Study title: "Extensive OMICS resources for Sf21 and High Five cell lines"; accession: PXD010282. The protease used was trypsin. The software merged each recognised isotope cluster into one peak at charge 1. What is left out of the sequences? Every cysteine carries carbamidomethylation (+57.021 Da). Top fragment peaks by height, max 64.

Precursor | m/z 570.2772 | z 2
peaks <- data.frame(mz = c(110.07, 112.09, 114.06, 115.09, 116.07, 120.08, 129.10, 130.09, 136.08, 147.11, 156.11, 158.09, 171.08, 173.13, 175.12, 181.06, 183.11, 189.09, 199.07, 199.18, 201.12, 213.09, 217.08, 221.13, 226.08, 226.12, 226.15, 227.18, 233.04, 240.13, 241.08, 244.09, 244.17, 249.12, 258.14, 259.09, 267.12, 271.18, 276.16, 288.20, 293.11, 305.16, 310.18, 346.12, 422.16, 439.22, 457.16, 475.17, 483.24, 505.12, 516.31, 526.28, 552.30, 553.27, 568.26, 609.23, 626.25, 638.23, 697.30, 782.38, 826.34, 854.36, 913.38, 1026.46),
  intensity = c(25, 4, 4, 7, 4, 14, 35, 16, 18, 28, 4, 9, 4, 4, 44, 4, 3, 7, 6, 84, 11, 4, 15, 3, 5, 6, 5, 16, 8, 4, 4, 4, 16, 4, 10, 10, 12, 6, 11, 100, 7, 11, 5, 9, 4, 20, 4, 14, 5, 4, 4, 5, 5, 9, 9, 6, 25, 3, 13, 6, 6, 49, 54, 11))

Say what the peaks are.
129.10 y1-H2O, 130.09 y1-NH3, 136.08 Y immonium, 147.11 y1, 199.18 a2, 227.18 b2, 258.14 y2-H2O, 276.16 y2, 346.12 int(SEE), 422.16 int(EEY), 439.22 y3, 475.17 int(SEEE), 568.26 y4, 697.30 y5, 826.34 y6, 913.38 y7, 1026.46 y8

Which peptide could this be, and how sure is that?
#1 LLSEEEYEK - 99%

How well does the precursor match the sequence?
Calculation gives m/z 570.2770, hence an error of +0.4 ppm.

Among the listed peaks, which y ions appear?
y1, y2, y3, y4, y5, y6, y7 and y8.

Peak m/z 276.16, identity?
m/z 276.16 is labelled y2, which refers to the last 2 residues (EK), charge 1+.

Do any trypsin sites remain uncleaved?
Missed cleavages: none.